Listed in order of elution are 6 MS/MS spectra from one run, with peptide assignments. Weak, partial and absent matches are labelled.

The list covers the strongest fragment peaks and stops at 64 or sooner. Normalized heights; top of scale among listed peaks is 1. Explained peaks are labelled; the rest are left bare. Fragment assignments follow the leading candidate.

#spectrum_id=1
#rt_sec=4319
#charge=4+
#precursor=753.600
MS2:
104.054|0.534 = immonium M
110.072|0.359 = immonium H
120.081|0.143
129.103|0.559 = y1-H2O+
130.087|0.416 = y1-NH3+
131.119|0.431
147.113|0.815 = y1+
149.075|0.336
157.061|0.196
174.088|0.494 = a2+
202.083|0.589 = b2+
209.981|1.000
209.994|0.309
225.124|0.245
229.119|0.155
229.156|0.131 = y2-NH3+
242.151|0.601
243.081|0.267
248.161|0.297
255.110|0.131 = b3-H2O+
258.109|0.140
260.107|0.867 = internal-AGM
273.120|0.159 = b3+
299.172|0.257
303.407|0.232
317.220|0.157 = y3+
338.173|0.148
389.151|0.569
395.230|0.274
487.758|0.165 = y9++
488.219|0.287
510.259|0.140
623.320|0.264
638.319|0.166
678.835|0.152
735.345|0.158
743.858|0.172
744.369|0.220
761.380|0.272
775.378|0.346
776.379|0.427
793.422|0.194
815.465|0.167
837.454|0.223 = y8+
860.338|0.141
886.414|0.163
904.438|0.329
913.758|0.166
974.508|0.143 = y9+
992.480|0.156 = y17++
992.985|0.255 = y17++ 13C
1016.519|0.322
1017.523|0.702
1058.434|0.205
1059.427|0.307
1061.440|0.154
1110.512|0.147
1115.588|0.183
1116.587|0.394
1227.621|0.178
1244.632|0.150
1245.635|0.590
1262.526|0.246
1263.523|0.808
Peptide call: NSAGMDEHGKPYQYEITDHGYGKDAVK as its M+1 isotope
Probability: 90%
Formula: C130H192N36O45S
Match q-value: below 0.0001
Stretches of unproven order: N1-S2, G4-K10, P11-D18, G20-D24, A25-V26

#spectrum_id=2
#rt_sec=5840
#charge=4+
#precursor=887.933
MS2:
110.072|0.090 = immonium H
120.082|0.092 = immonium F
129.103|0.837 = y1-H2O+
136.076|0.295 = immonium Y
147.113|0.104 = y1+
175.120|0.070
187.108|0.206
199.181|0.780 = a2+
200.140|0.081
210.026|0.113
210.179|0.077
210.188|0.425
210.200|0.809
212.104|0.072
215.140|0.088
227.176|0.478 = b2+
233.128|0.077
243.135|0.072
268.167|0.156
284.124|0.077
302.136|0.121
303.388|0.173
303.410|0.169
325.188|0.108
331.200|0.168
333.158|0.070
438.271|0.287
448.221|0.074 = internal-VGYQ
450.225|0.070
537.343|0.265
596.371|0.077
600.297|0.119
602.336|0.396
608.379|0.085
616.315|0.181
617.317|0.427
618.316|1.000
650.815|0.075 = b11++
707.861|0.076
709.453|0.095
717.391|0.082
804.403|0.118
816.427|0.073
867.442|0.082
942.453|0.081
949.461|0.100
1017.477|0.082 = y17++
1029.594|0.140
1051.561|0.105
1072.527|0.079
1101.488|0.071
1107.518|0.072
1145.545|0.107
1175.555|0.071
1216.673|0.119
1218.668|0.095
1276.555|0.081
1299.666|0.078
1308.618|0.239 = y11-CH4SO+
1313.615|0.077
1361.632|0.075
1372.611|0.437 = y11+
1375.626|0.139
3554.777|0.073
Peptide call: LLEDYKNEHGTIVGYQNAKPYEGENLM[Oxidation]FEK as its M+3 isotope
Probability: 55%

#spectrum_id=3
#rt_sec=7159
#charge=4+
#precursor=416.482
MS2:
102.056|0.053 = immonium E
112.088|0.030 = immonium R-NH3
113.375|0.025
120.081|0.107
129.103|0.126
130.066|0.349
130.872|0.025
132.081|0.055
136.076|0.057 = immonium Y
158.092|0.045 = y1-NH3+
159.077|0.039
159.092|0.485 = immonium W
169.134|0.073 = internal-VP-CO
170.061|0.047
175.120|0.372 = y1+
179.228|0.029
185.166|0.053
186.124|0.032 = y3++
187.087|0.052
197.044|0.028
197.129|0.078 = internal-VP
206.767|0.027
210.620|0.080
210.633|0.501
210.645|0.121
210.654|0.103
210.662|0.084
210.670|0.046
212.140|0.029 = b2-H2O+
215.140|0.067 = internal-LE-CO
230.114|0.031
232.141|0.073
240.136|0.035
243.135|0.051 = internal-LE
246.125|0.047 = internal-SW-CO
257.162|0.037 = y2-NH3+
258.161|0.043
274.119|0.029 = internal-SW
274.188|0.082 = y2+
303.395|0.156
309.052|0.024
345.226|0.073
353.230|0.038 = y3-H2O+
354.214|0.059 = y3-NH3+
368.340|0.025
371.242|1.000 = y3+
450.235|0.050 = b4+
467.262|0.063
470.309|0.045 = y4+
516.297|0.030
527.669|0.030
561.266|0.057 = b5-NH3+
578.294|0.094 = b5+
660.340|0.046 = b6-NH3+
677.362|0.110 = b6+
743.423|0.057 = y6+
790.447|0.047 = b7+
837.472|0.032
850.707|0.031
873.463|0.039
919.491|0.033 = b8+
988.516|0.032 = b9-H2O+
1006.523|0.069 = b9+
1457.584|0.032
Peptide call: KTYGQVLESWVPVR as its M+1 isotope
Probability: 99%
Formula: C77H120N20O21
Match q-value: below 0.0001
Stretches of unproven order: K1-G4

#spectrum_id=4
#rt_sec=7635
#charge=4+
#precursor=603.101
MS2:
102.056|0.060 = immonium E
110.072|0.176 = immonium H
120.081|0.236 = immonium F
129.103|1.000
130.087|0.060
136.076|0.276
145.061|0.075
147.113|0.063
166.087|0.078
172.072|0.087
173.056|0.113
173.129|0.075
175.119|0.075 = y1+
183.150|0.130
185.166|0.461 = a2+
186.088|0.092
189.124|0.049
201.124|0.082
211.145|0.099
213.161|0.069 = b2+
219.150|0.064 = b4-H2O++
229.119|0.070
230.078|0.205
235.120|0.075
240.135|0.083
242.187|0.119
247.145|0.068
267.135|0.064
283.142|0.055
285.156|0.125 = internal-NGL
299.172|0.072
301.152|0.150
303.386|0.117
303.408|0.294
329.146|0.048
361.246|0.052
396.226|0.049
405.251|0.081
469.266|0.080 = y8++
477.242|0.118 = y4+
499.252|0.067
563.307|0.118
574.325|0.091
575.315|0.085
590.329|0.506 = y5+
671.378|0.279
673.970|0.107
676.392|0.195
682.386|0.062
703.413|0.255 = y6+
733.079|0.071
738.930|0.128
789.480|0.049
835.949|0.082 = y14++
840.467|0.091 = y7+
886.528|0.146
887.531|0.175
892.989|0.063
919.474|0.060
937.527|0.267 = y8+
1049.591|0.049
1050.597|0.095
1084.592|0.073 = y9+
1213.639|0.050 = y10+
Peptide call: VLKNGLLSLEKEFPHILNSTR as its M+1 isotope
Probability: 95%
Formula: C109H182N30O31
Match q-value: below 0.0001
Stretches of unproven order: V1-L2, K3-L7, S8-K11, N18-T20

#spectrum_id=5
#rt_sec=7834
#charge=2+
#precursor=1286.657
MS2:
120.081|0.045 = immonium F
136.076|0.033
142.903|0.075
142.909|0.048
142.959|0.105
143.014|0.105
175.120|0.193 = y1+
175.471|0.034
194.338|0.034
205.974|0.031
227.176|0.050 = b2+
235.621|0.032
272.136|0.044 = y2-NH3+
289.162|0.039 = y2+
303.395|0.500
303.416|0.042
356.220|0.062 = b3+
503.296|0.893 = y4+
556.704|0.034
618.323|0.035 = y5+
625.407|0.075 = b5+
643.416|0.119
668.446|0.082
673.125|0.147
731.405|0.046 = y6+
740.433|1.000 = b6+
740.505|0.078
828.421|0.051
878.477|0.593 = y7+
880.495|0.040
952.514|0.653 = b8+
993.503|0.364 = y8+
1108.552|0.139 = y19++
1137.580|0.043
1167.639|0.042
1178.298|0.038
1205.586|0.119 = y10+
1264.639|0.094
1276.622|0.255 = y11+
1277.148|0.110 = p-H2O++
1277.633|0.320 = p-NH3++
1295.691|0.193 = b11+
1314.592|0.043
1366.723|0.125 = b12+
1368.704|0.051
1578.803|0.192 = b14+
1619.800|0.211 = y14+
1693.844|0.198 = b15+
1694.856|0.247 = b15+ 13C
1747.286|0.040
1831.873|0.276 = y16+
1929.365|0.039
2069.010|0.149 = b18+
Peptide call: ILELRDPDTLEAPDDFIDTINR as its M+1 isotope
Probability: 99%
Formula: C112H179N29O40
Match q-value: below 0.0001
Stretches of unproven order: L4-R5, P7-D8, T9-E11, P13-D14, T19-I20

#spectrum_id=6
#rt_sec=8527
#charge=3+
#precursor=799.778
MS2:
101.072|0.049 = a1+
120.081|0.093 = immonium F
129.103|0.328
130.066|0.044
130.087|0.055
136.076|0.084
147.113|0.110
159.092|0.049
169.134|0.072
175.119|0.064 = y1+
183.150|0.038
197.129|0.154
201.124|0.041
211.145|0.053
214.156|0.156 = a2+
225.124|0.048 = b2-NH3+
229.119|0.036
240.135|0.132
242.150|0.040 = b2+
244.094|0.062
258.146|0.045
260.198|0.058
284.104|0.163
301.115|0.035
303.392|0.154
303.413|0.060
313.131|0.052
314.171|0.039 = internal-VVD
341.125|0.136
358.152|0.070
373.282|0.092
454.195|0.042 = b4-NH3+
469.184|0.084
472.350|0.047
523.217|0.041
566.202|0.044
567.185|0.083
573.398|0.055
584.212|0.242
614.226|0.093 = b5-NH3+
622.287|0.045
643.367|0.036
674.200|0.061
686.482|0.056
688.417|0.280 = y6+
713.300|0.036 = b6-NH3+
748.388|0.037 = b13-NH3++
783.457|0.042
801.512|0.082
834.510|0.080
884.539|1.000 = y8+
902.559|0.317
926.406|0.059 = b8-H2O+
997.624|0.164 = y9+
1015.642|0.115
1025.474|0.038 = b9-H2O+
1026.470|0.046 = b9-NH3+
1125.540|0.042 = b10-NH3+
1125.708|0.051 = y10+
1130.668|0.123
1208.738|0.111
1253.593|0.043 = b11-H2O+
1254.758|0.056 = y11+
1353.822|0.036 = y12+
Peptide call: QLDNC[Carbamidomethyl]VVDVVEKLPVPFGLVR as its M+1 isotope
Probability: 90%
Formula: C108H178N28O31S
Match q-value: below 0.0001
Stretches of unproven order: Q1-L2, D3-V9, P14-V15, P16-V20

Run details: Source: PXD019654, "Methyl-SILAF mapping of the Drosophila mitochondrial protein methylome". The sample material stems from Drosophila melanogaster. The study maps mitochondrial protein methylation in Drosophila larvae using stable isotope labelling of amino acids in flies (methyl-SILAF) on holidic food. These runs appear to test whether folate species contribute methyl groups to proteins: larvae were fed heavy-labelled serine and total lysates were compared with a background run. Proteolytic enzyme: trypsin. The spectra were recorded with HCD fragmentation.